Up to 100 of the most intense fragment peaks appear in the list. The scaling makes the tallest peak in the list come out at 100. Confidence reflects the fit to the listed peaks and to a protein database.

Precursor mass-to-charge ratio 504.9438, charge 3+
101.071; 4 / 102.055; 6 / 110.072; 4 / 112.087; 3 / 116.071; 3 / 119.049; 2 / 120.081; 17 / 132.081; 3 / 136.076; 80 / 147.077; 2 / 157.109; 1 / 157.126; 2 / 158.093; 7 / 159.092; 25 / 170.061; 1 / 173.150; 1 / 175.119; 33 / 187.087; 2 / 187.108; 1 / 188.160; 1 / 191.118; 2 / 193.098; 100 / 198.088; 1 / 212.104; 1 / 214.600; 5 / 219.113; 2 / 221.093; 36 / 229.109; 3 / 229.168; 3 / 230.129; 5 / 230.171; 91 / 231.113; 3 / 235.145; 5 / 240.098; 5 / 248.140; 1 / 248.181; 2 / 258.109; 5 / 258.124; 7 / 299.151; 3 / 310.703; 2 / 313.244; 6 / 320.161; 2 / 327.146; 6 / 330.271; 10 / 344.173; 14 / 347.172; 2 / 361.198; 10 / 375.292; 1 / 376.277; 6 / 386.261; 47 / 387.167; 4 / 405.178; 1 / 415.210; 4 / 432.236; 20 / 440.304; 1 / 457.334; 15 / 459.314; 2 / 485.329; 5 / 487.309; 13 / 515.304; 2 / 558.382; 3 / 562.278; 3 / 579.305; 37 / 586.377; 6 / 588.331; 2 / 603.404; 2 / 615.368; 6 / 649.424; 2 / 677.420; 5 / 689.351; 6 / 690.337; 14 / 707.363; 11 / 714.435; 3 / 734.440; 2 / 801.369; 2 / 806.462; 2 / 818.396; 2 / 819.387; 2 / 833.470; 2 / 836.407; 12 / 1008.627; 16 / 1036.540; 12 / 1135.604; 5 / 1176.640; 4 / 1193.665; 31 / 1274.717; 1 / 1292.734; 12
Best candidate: GYVK[TMT6plex]EQFAWR
Estimated probability: 0.99
Chemical formula: C69[13C]4H106N17[15N]O17
Mass error: +0.5 ppm
Backbone bonds with an ion: 8 of 9
From protein: Small ribosomal subunit protein eS10 (RPS10, P46783)
Protein's organism: Homo sapiens
Neutral mass: 1511.810 Da
Fragment matches:
101.071  imm. Q
102.055  imm. E
112.087  imm. R-NH3
120.081  imm. F
136.076  imm. Y
157.109  y1-H2O
158.093  y1-NH3
159.092  imm. W
175.119  y1
191.118  internal-FA-CO
193.098  a2
219.113  internal-FA
221.093  b2
230.129  internal-AW-CO
230.171  cleaved tag
240.098  internal-EQ-H2O
258.109  internal-EQ
258.124  internal-AW
320.161  b3
344.173  y2-NH3
347.172  internal-QFA
361.198  y2
387.167  internal-EQF-H2O
405.178  internal-EQF
415.210  y3-NH3
432.236  y3
457.334  internal-VK[TMT6plex]
459.314  internal-K[TMT6plex]E-CO
487.309  internal-K[TMT6plex]E
562.278  y4-NH3
579.305  y4
586.377  internal-VK[TMT6plex]E
588.331  y7-H2O^2
615.368  internal-K[TMT6plex]EQ
649.424  a4
677.420  b4
690.337  y5-NH3
707.363  y5
714.435  internal-VK[TMT6plex]EQ
806.462  b5
818.396  y6-H2O
819.387  y6-NH3
836.407  y6
1135.604  b8-NH3
1176.640  y7-NH3
1193.665  y7
1274.717  y8-H2O
1292.734  y8

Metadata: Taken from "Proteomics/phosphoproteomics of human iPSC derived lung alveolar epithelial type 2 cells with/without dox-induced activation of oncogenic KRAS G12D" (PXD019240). Taxon: Homo sapiens. Conditions of this sample: strain: iPSC line with NKX2-1 GFP and SFTPC tdTomato reporters; material: iPSC-derived alveolar epithelial type 2 cells; genotype: doxycycline-inducible KRAS G12D in AAVS1; extract: whole proteome; tmt mix: doxycycline vs vehicle. The sample was digested using trypsin. Note that the instrument was Q Exactive HF-X. Peaks come from MaxQuant's processed lists, in which most multiply charged fragments are given as 1+.